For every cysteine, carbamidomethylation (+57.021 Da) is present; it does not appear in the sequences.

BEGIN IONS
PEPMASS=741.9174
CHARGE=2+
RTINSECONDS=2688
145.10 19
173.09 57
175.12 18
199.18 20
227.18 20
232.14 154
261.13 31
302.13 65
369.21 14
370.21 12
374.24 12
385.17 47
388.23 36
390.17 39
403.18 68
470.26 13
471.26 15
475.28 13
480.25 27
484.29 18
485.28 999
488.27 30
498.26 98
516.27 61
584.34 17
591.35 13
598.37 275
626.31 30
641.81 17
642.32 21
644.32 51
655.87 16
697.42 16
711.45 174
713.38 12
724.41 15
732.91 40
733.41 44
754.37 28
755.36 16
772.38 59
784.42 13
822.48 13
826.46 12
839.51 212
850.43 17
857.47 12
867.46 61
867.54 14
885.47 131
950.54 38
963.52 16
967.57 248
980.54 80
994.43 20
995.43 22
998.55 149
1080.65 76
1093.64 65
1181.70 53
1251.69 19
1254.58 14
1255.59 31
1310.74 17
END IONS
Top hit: TAETLQQLLPGVGR
Reliability: 99%
Mods: none
Elemental formula: C64H111N19O21
Calculated monoisotopic mass: 1481.8202 Da
Share of listed intensity explained: 88%
Bond coverage: 11 of 13
Precursor neutral mass: 1481.820 Da
Peaks accounted for:
* 145.10 = a2
* 173.09 = b2
* 175.12 = y1
* 199.18 = int LL-CO
* 227.18 = int LL
* 232.14 = y2
* 302.13 = b3
* 370.21 = int LQQ
* 385.17 = b4-H2O
* 388.23 = y4
* 403.18 = b4
* 471.26 = int TLQQ
* 484.29 = y9^2
* 485.28 = y5
* 488.27 = a5
* 498.26 = b5-H2O
* 516.27 = b5
* 591.35 = y11^2
* 598.37 = y6
* 626.31 = b6-H2O
* 644.32 = b6
* 655.87 = y12^2
* 711.45 = y7
* 732.91 = p-H2O^2
* 733.41 = p-NH3^2
* 754.37 = b7-H2O
* 755.36 = b7-NH3
* 772.38 = b7
* 822.48 = y8-NH3
* 839.51 = y8
* 857.47 = a8
* 867.46 = b8-H2O
* 885.47 = b8
* 950.54 = y9-NH3
* 967.57 = y9
* 980.54 = b9-H2O
* 998.55 = b9
* 1080.65 = y10
* 1181.70 = y11
* 1251.69 = b12
* 1310.74 = y12

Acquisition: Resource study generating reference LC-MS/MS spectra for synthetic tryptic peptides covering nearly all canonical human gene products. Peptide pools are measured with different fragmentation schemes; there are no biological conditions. Sample details: run type: standard. Fragmentation by HCD. The peptides are synthetic standards.